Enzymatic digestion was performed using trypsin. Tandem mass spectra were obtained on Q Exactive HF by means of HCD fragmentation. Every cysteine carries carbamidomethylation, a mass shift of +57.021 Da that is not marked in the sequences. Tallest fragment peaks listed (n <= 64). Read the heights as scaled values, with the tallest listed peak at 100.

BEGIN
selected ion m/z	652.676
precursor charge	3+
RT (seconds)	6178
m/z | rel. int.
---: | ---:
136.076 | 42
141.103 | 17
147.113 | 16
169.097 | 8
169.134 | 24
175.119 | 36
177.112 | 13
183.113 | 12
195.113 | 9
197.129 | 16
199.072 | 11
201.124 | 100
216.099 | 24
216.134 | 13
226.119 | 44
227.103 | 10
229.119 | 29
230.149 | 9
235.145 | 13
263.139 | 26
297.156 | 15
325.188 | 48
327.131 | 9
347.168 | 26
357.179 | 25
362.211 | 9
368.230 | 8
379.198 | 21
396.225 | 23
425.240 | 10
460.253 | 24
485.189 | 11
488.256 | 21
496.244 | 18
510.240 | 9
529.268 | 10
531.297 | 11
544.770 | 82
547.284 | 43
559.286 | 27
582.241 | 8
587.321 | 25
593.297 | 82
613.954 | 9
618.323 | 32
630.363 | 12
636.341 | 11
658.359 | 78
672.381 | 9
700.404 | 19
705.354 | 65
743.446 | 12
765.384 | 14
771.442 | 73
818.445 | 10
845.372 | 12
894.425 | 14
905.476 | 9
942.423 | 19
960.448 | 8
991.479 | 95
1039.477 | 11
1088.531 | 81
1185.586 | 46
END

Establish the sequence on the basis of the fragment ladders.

Precursor m/z = 652.676, charge = 3+, neutral mass = 1955.006 Da.

y ions in order from the C-terminus, measured from water plus a proton (19.018):
y1 147.113: +128.095 = K
y? 636.341: +489.228 = a gap that this step does not resolve
y? 765.384: +129.043 = E
y? 894.425: +129.041 = E
y? 991.479: +97.054 = P
y? 1088.531: +97.052 = P
y? 1185.586: +97.055 = P
MH+ exceeds the last y ion by 770.43, corresponding to a gap that this step does not resolve

b series, read from the N-terminus, starting from a proton (1.007):
b2 169.097: +168.090 = perhaps A + P (order unknown)
b3 297.156: +128.059 = Q
b4 396.225: +99.069 = V
b5 559.286: +163.061 = Y
b6 658.359: +99.073 = V
b7 771.442: +113.083 = L/I

So far the sequence reads <168.090>QVYVLPPPEE<489.228>K, with masses in place of the unread parts. L is written for L/I.

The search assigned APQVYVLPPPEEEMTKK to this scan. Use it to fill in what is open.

168.090: AP, 168.090 by calculation
489.228: EMTK, 489.226 by calculation
Its calculated mass is 1955.007 Da, and the precursor gives 1955.006.

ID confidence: secure
Fragment ions:
136.08	Imm-Y
141.10	a(2)
147.11	y(1)
169.10	b(2)
195.11	internal PP
226.12	internal PQ
227.10	internal PE
230.15	internal TK
235.15	internal VY-28
263.14	internal VY
297.16	b(3)
325.19	internal PQV
362.21	internal VYV
368.23	a(4)
379.20	b(4)-17
396.23	b(4)
485.19	internal PEEE
496.24	y(8)^2+
531.30	a(5)
544.77	y(9)^2+
559.29	b(5)
582.24	internal PPEEE
587.32	internal PQVYV
593.30	y(10)^2+
618.32	y(5)-18
630.36	a(6)
636.34	y(5)
658.36	b(6)
700.40	internal PQVYVL
743.45	a(7)
765.38	y(6)
771.44	b(7)
894.43	y(7)
991.48	y(8)
1088.53	y(9)
1185.59	y(10)